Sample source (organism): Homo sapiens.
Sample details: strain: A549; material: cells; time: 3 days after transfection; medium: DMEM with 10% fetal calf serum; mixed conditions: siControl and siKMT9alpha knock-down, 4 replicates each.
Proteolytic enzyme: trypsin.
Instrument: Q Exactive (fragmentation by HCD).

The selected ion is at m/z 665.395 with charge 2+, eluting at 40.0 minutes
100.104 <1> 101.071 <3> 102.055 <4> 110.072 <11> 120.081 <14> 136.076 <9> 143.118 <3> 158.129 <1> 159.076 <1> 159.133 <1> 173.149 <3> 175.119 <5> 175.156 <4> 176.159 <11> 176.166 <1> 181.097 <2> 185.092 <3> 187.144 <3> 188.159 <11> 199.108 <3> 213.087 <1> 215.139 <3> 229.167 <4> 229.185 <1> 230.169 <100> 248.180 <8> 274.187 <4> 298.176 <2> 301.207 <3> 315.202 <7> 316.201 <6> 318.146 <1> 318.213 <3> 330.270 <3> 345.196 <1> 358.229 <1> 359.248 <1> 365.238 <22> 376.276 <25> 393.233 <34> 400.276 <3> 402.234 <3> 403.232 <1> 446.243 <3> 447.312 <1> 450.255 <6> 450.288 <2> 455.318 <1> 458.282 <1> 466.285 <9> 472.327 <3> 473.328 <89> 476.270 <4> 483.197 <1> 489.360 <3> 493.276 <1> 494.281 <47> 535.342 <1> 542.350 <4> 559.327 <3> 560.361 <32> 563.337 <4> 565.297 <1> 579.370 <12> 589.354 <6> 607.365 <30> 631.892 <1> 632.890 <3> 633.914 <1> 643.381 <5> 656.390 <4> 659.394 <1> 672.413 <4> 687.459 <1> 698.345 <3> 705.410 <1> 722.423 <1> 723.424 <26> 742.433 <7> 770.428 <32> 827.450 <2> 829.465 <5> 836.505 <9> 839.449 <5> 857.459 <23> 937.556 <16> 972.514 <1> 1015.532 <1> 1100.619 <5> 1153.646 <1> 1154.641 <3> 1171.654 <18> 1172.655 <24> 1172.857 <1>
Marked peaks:
intact tag 230.169
y2 473.328
b2 494.281
b1 393.233
y3 560.361
b4 770.428
b3 607.365
y4 723.424
y1 376.276
b5 857.459
a1 365.238
y6 937.556
a3 579.370
y5 836.505
a2 466.285
immonium Y 136.076
a4 742.433
b3-H2O 589.354
a5 829.465
b5-H2O 839.449
prec-H2O(2+) 656.390
b2-H2O 476.270
y3-H2O 542.350
int TI 215.139
int SP 185.092
int TI-CO 187.144
y4-H2O 705.410
y2-H2O 455.318
y1-NH3 359.248
Top candidate: [+229.1629]-YTIYSPK[+229.1629] 99%
Modifications: a TMT 6/10/11-plex tag on the N-terminus and a TMT 6/10/11-plex tag on K7
Explained intensity: 70%
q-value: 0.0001
Source protein: Leucine--tRNA ligase, cytoplasmic (LARS1, Q9P2J5)
Position in protein: 237-243
Taxon: Homo sapiens